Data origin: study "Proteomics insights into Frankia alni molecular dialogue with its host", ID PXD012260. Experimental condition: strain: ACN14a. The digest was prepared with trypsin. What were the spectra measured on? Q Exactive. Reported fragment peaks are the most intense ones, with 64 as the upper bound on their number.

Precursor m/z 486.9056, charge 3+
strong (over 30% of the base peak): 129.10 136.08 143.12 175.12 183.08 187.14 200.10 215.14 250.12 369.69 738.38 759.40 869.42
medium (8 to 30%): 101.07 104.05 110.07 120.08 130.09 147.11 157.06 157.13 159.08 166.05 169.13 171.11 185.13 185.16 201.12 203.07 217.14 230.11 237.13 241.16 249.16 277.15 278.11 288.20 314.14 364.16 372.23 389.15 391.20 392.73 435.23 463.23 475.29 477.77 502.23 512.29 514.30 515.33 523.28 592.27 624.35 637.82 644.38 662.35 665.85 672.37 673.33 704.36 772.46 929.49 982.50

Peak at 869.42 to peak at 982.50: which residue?
The gap equals 113.08 and corresponds to leucine or isoleucine (L/I), which has a residue mass of 113.08.

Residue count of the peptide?
Length: 12 residues.

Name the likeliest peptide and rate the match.
AQNYLMPEHVEK
ID confidence: almost certain
Competing matches: none

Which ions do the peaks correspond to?
101.07 -> imm Q, 104.05 -> imm M, 110.07 -> imm H, 129.10 -> y1-H2O, 130.09 -> y1-NH3, 136.08 -> imm Y, 147.11 -> y1, 183.08 -> b2-NH3, 200.10 -> b2, 314.14 -> b3, 364.16 -> int PEH, 369.69 -> y6²⁺, 391.20 -> int NYL, 463.23 -> y11³⁺, 512.29 -> y4, 592.27 -> int PEHVE, 738.38 -> y6, 869.42 -> y7, 982.50 -> y8